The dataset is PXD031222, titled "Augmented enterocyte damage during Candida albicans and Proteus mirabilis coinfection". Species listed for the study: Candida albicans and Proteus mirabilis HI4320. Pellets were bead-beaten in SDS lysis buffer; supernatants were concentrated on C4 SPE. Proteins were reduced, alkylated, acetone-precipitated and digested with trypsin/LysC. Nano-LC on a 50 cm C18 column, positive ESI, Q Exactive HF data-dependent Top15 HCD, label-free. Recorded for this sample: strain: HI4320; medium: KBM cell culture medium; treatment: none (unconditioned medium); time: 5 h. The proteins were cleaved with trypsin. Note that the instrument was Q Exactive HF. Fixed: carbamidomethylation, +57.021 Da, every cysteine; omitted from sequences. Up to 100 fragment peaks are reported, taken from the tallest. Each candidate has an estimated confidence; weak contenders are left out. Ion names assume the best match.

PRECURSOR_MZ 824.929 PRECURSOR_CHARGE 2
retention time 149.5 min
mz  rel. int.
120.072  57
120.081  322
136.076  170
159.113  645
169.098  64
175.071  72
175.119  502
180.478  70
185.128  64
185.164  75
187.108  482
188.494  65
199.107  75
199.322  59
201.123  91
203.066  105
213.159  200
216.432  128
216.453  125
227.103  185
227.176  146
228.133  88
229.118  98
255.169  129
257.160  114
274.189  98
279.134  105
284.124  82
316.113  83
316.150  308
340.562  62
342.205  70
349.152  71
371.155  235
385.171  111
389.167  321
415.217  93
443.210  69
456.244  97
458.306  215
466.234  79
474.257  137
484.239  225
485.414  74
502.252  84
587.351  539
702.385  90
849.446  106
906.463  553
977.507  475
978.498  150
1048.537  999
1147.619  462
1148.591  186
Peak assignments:
y1 +R 175.119
y2 +V 274.189
y4 +AI 458.306
y5 +E 587.351
y6 +D 702.385
y7 +F 849.446
y8 +G 906.463
y9 +A 977.507
y10 +A 1048.537
y11 +V 1147.619
b2 +SV 187.108
b4 +SD 389.167
b5 +L 502.252
y2-NH3 257.160
b2-H2O 169.098
b4-H2O 371.155
b5-H2O 484.239
a2 159.113
a5 474.257
int(SD-CO) 175.071
int(AI) 185.128
int(LV-CO) 185.164
int(DL-CO) 201.123
int(SD) 203.066
int(LV) 213.159
int(DL) 229.118
int(DEA) 316.113
int(SDL) 316.150
int(VSDL) 415.217
immonium F 120.081
Proposed peptide: SVSDLVAAGFDEAIVR
ID confidence: very high
Elemental formula: C72H117N19O25
Theoretical neutral mass: 1647.8468 Da
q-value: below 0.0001
Protein's organism: Proteus mirabilis
Stretches of unproven order: S1-V2, S3-D4, A13-I14